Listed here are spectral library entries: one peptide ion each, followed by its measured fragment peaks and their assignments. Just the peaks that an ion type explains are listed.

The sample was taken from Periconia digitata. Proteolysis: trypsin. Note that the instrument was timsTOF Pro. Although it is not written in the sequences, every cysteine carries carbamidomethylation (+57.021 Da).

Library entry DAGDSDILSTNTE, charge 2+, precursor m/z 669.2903
345.138 11 y3-H2O
359.116 23 b4
404.172 15 int. STNT
464.193 15 y4
533.217 22 y5-H2O
534.201 39 y5-NH3
543.164 28 b6-H2O
551.225 45 y5
561.173 52 b6
646.290 48 y6-H2O
647.293 81 y6-NH3
656.248 26 b7-H2O
664.312 99 y6
674.258 100 b7
759.349 10 a8
769.334 17 b8-H2O
777.396 13 y7
787.341 70 b8
856.361 11 b9-H2O
892.425 34 y8
957.416 23 b10-H2O
961.429 13 y9-H2O
1071.463 12 b11-H2O
1089.456 11 b11
1133.488 20 y11-H2O
1190.505 14 b12
Conf.: 0.99

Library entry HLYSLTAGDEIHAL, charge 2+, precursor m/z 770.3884
414.207 1 b3
754.371 2 y7
825.401 1 y8
926.460 1 y9
1087.504 2 b10
1126.575 2 y11
1200.590 2 b11
1289.636 5 y12
1337.637 7 b12
1408.674 9 b13
1539.770 100 precursor
Conf.: 0.99